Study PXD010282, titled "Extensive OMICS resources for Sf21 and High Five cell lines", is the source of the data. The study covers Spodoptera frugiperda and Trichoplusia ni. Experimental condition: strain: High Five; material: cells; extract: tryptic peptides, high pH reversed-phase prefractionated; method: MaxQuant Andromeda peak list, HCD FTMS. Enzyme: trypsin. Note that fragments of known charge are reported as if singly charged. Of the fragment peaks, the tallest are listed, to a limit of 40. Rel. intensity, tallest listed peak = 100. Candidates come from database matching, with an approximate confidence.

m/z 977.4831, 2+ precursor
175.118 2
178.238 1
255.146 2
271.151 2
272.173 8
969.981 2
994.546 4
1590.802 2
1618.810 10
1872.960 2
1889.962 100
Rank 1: GGRPNEQALVM(ox)PTWEPR [60%]
Neutral mass: 1952.952 Da
Ions assigned:
175.118 2 y1+
178.238 1 none
255.146 2 y2-NH3+
271.151 2 b3+
272.173 8 y2+
969.981 2 none
994.546 4 none
1590.802 2 none
1618.810 10 none
1872.960 2 none
1889.962 100 none